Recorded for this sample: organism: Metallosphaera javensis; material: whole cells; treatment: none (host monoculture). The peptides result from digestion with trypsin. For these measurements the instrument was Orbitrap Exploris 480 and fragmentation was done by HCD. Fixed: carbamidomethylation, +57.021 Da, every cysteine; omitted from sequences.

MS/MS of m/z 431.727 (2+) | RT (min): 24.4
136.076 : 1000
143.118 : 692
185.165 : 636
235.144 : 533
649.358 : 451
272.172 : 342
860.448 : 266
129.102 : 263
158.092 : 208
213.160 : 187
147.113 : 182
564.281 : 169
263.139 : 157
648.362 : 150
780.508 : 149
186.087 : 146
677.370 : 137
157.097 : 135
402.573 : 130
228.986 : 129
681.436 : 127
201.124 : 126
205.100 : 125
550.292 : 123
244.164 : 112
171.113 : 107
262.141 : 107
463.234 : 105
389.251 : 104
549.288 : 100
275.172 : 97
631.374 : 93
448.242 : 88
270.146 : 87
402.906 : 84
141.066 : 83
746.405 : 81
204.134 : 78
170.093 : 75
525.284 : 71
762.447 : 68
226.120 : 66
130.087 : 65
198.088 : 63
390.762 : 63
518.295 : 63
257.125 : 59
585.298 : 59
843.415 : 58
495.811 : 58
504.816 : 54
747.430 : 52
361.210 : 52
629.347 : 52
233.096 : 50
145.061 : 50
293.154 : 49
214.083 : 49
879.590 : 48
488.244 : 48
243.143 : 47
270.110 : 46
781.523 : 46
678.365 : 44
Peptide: NALTGMAGK [90%]
PTMs: none
Monoisotopic mass: 861.4378 Da
Explained intensity: 16%
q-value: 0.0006
Neutral mass: 861.439 Da
Residues the ladder does not order: N1-A2, G5-M6
Matched peaks:
  129.102 y1-H2O
  130.087 y1-NH3
  147.113 y1
  158.092 a2
  186.087 b2
  204.134 y2
  275.172 y3
  463.234 y5
  564.281 y6
  677.370 y7
Likely also present: AVYVNDLENKK (3+), giving b2 171.113, y3 389.251, y4 518.295, y5 631.374, y6 746.405, y7 860.448